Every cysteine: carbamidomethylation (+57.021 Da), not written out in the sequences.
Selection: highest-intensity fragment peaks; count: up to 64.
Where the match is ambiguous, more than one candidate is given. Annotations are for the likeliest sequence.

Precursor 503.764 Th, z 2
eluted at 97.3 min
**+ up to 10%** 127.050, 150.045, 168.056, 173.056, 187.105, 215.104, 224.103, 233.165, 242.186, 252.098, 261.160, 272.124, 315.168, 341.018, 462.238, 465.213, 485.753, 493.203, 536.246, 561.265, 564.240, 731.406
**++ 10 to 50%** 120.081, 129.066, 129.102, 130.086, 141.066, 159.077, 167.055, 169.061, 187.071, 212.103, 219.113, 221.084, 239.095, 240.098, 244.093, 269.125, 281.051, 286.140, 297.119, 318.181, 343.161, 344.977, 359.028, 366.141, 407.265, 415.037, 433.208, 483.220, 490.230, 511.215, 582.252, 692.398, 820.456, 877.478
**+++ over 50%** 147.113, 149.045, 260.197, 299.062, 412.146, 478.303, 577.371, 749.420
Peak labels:
749.420,y(7)
147.113,y(1)
478.303,y(4)
412.146,b(5)-18
577.371,y(5)
260.197,y(2)
169.061,b(2)-18
692.398,y(6)
407.265,y(3)
130.086,y(1)-17
240.098,b(3)-18
187.071,b(2)
297.119,b(4)-18
129.102,y(1)-18
511.215,b(6)-18
244.093,AGD internal
820.456,y(8)
582.252,b(7)-18
877.478,y(9)
129.066,GA internal
318.181,VAF internal
343.161,AGDV internal
120.081,F immonium
219.113,AF internal
286.140,DVA internal
159.077,a(2)
433.208,DVAF internal
233.165,FI-28 internal
272.124,GDV internal
731.406,y(7)-18
173.056,GD internal
242.186,y(2)-18
261.160,FI internal
215.104,DV internal
Sequences that fit:
#1 EGAGDVAFIK - 0.99
Modifications: none
Elemental formula: C45H71N11O15
Calculated monoisotopic mass: 1005.5131 Da
Share of listed intensity explained: 65%
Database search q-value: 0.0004
Specificity: one end was not made by the enzyme
Residues whose order the peaks leave open: none

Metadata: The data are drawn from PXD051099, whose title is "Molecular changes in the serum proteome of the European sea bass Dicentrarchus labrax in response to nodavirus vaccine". Sample: Dicentrarchus labrax. Sample details: material: blood serum. The protease used was trypsin. MS used: Orbitrap Exploris 480.